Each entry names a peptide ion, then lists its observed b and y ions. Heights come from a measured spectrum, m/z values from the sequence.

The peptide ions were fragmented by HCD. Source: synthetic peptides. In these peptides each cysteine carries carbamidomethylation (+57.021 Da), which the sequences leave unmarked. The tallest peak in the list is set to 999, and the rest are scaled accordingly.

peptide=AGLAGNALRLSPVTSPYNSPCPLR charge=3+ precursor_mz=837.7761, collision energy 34
129.066 127 b2
175.119 670 y1
242.150 617 b3
288.203 123 y2
313.187 188 b4
321.673 80 y5²⁺
385.256 202 y3
545.286 125 y4
561.325 118 b12²⁺
642.339 539 y5
729.371 361 y6
824.474 156 b9
843.414 606 y7
1006.477 354 y8
1024.590 415 b11
1071.560 117 y19²⁺
1100.071 273 y20²⁺
1103.530 999 y9
1135.589 264 y21²⁺
1190.562 340 y10
1220.711 141 b13
1291.610 345 y11
1408.791 121 b15

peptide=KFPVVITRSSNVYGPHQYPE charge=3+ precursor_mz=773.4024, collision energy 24
148.060 13 y1
245.113 397 y2
276.171 313 b2
373.223 8 b3
408.177 105 y3
472.292 11 b4
536.235 15 y4
664.888 32 b12²⁺
774.930 19 b14²⁺
817.882 34 y14²⁺
827.368 33 y7
874.424 56 y15²⁺
891.986 82 b16²⁺
923.958 120 y16²⁺
956.015 126 b17²⁺
973.492 115 y17²⁺
990.432 39 y8
1022.018 999 y18²⁺
1037.547 233 b18²⁺
1095.553 178 y19²⁺

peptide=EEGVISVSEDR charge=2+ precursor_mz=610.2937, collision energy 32
175.119 178 y1
259.092 127 b2
290.146 118 y2
303.148 1 y5²⁺
316.114 228 b3
403.206 12 y7²⁺
415.182 95 b4
419.188 35 y3
452.740 3 y8²⁺
506.221 292 y4
528.266 8 b5
605.289 203 y5
615.298 3 b6
692.321 999 y6
805.405 923 y7
904.473 50 y8
961.495 266 y9
1090.537 8 y10

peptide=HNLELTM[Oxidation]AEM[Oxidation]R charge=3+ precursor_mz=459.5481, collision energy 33
175.119 146 y1
247.622 25 b4²⁺
252.109 423 b2
261.621 39 y4²⁺
322.154 206 y2
335.138 64 y5²⁺
354.687 67 b6²⁺
365.193 291 b3
385.662 44 y6²⁺
428.205 22 b7²⁺
451.197 248 y3
494.236 999 b4
522.234 654 y4
607.320 390 b5
669.269 234 y5
708.367 78 b6
770.317 53 y6
855.403 14 b7
883.401 8 y7

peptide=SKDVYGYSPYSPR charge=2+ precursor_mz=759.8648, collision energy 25
175.119 94 y1
216.134 332 b2
272.172 237 y2
331.161 225 b3
430.230 471 b4
593.293 388 b5
619.320 419 y5
706.352 556 y6
716.349 103 y12²⁺
813.378 355 b7
869.415 304 y7
900.410 135 b8
926.437 996 y8
1089.500 999 y9
1188.568 254 y10
1303.595 546 y11

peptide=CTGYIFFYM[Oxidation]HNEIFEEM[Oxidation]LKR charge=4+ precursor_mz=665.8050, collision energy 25
175.119 84 y1
262.086 634 b2
319.107 252 b3
346.692 127 y5²⁺
482.170 160 b4
484.747 107 y7²⁺
487.910 82 y11³⁺
591.276 194 y13³⁺
595.254 101 b5
640.299 394 y14³⁺
662.832 100 y10²⁺
689.322 846 y15³⁺
727.017 668 y16³⁺
731.361 230 y11²⁺
781.371 189 y17³⁺
790.321 106 b12²⁺
800.378 999 y18³⁺
804.879 164 y12²⁺
821.419 124 y6
834.061 266 y19³⁺
886.411 295 y13²⁺
959.945 435 y14²⁺
968.487 183 y7
1033.479 229 y15²⁺

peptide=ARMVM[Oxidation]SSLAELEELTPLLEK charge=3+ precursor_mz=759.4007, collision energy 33
147.113 223 y1
276.155 110 y2
389.239 201 y3
390.181 38 b7²⁺
446.723 44 b8²⁺
458.254 45 b4
482.241 138 b9²⁺
502.324 39 y4
546.762 157 b10²⁺
599.376 999 y5
603.305 120 b11²⁺
605.290 102 b5
692.322 34 b6
700.424 572 y6
779.354 189 b7
813.508 289 y7
892.438 337 b8
942.551 336 y8
963.475 402 b9
1071.593 337 y9
1092.518 812 b10
1184.677 118 y10
1205.602 80 b11
1334.644 44 b12

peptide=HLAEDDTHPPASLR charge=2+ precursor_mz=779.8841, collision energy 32
175.119 94 y1
251.150 728 b2
288.203 22 y2
322.187 77 b3
375.235 31 y3
389.222 20 y7²⁺
446.272 19 y4
451.230 65 b4
543.325 130 y5
554.773 10 y10²⁺
566.257 74 b5
619.294 13 y11²⁺
640.378 999 y6
654.813 140 y12²⁺
681.284 98 b6
711.355 110 y13²⁺
777.437 128 y7
782.332 78 b7
878.484 253 y8
919.390 163 b8
993.511 144 y9
1016.443 16 b9
1108.538 127 y10
1237.581 148 y11
1308.618 601 y12
1421.702 103 y13

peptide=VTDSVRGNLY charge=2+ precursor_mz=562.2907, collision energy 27
182.081 465 y1
201.123 492 b2
295.165 105 y2
316.150 41 b3
403.182 37 b4
409.208 3 y3
415.212 110 b8²⁺
462.233 10 y8²⁺
466.230 8 y4
471.754 101 b9²⁺
502.251 6 b5
512.757 53 y9²⁺
622.331 112 y5
658.352 60 b6
715.373 17 b7
721.399 90 y6
808.431 271 y7
829.416 295 b8
923.458 999 y8
942.500 289 b9
1024.506 467 y9

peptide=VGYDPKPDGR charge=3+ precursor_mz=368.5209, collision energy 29
157.097 78 b2
175.119 49 y1
222.614 38 y4²⁺
232.140 358 y2
286.661 62 y5²⁺
320.160 22 b3
335.188 497 y6²⁺
347.167 47 y3
392.701 35 y7²⁺
435.187 54 b4
444.220 999 y4
474.233 20 y8²⁺
502.743 210 y9²⁺
572.315 55 y5
669.368 196 y6
784.395 25 y7

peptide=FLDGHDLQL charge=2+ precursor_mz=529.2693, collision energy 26
132.102 464 y1
260.160 141 y2
261.160 559 b2
343.151 54 b6²⁺
373.245 12 y3
376.187 83 b3
399.693 121 b7²⁺
463.722 400 b8²⁺
488.271 7 y4
570.267 67 b5
625.330 46 y5
682.352 89 y6
685.294 262 b6
797.379 989 y7
798.378 999 b7
910.463 202 y8
926.437 766 b8

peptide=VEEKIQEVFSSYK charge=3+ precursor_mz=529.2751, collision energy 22
147.113 34 y1
229.118 259 b2
310.176 13 y2
316.158 47 y5²⁺
365.692 11 y6²⁺
397.208 36 y3
428.724 108 b7²⁺
478.258 84 b8²⁺
484.240 127 y4
494.243 13 y8²⁺
551.793 12 b9²⁺
614.832 75 y10²⁺
631.309 300 y5
679.354 999 y11²⁺
727.398 37 b6
730.377 78 y6
743.875 832 y12²⁺
856.441 114 b7
859.420 60 y7
955.509 37 b8
987.478 16 y8
1100.562 16 y9

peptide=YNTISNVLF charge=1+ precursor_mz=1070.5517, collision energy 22
278.114 19 b2
279.170 22 y2
378.239 8 y3
379.161 78 b3
492.245 76 b4
579.314 115 y5
692.398 36 y6
693.320 98 b6
792.389 999 b7
793.445 40 y7
905.473 397 b8
907.488 3 y8